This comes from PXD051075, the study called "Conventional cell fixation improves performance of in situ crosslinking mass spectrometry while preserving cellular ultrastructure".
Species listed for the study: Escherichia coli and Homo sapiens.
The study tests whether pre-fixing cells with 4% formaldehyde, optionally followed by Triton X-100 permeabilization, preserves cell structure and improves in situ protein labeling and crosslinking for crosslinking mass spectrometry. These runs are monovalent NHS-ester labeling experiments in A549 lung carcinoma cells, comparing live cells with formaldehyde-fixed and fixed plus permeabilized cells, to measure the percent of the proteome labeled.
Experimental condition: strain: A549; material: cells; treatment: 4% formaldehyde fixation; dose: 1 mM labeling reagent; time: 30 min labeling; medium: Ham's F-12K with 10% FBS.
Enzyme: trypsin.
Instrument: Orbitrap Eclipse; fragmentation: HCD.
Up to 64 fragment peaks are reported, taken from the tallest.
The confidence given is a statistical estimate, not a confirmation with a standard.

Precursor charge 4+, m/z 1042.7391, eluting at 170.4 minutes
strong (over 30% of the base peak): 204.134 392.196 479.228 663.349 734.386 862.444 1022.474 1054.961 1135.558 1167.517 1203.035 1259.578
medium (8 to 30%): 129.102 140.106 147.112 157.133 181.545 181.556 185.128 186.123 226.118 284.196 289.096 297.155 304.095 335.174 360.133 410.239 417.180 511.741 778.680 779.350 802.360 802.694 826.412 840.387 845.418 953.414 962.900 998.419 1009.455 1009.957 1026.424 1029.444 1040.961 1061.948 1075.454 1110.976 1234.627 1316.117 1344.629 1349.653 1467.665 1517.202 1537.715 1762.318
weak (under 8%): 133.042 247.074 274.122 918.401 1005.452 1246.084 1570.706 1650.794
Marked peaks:
y9	1022.474
b21++	1203.035
y5	479.228
b18++	1054.961
y10	1135.558
b22++	1259.578
y2	204.134
y7	734.386
b20++	1167.517
y6	663.349
y4	392.196
y8	862.444
int PQA	297.155
int LGMD	417.180
b17++	998.419
y14	1537.715
a2	157.133
b21+++ isotope	802.694
y12	1349.653
b26++	1467.665
b2	185.128
int PQ	226.118
int IPQA	410.239
b9	1029.444
int C(+57.02)Q	289.096
b23++	1316.117
b21+++	802.360
y8-NH3	845.418
y3	335.174
y1-H2O	129.102
y11	1234.627
y2-H2O	186.123
b24++	1344.629
int GMD	304.095
y9++	511.741
b27++	1517.202
y1	147.112
b20+++	778.680
int C(+57.02)QA	360.133
b3	284.196
y15	1650.794
y9-NH3	1005.452
int MD	247.074
b16++	918.401
immonium C(cam)	133.042
int C(+57.02)I	274.122
Sequence: AIVDC(+57.02)GFEHPSEVQHEC(+57.02)IPQAILGMDVLC(+57.02)QAK(+56.03)SGMGK, high
Chemical formula: C177H283N49O57S5
Monoisotopic mass: 4166.9356 Da
Bond coverage: 23 of 36
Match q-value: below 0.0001
Observed mass: 4166.927 Da
Order not fixed by the main ion series: A1-I2, D4-H9, P10-E16, P19-Q20